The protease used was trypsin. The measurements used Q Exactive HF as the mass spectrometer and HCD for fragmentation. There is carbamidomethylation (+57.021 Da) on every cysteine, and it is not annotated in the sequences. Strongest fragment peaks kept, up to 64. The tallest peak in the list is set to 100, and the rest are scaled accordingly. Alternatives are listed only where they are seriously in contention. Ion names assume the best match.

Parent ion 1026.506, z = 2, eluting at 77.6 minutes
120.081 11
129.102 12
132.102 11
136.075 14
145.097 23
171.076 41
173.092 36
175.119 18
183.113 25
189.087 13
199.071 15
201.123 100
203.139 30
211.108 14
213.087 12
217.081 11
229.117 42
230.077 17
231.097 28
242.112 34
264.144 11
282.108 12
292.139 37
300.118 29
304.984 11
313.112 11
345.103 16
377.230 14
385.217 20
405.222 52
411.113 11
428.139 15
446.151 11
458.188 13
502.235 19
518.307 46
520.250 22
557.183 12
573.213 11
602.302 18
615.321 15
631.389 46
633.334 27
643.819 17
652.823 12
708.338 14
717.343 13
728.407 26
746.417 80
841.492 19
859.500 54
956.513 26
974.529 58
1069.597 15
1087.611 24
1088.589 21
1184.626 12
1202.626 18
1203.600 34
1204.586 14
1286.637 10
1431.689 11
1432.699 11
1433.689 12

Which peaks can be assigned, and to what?
132.10 [y1+] | 203.14 [y2+] | 229.12 [b2+] | 520.25 [b5+] | 633.33 [b6+] | 746.42 [b7+] | 859.50 [b8+] | 974.53 [b9+] | 1087.61 [b10+] | 211.11 [b2-H2O+] | 502.24 [b5-H2O+] | 615.32 [b6-H2O+] | 728.41 [b7-H2O+] | 841.49 [b8-H2O+] | 956.51 [b9-H2O+] | 1069.60 [b10-H2O+] | 1184.63 [b11-H2O+] | 201.12 [a2+] | 145.10 [TA-CO internal] | 171.08 [ST-H2O internal] | 173.09 [TA internal] | 189.09 [ST internal] | 199.07 [DT-H2O internal] | 213.09 [TE-H2O internal] | 217.08 [DT internal] | 230.08 [DN internal] | 231.10 [TE internal] | 292.14 [PGH internal] | 345.10 [DND internal] | 405.22 [PGHI internal] | 446.15 [DNDT internal] | 458.19 [DIDN internal] | 518.31 [PGHIL internal] | 631.39 [PGHILL internal]

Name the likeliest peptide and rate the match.
EVPGHILLDIDNDTESTAL (confidence 98%)